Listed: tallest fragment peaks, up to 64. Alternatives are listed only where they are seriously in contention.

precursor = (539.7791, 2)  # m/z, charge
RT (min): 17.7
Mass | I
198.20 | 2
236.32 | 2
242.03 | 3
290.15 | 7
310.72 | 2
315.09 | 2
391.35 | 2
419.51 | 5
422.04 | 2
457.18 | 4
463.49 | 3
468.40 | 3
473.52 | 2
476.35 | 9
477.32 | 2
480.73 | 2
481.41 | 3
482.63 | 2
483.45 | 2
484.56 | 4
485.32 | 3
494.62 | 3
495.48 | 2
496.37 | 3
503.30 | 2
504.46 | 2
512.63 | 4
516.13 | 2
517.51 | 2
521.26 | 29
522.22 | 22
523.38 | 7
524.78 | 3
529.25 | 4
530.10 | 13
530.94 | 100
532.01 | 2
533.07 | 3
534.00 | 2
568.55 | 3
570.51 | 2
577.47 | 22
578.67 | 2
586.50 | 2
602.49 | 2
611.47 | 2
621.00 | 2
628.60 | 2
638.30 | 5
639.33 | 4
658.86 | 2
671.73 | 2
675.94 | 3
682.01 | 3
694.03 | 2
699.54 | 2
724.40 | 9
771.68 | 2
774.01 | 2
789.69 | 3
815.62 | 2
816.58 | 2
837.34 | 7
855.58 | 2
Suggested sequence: FDDGIKLDR [very low]
Measured neutral mass: 1077.544 Da
Assigned peaks:
* 290.15 = y2
* 530.10 = b5-18
* 530.94 = precursor-18^2+
* 816.58 = y7

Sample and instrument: Sample species: Homo sapiens. Recorded for this sample: strain: HEK293T; material: Flag-immunopurified G6PD from cells; genotype: G6PD site-specific acetyl-lysine K95; extract: in-gel trypsin digest of G6PD band. The protease used was trypsin. For these measurements the instrument was LTQ Orbitrap and fragmentation was done by CID. Fragments were measured at unit resolution, so match them within 0.5 m/z.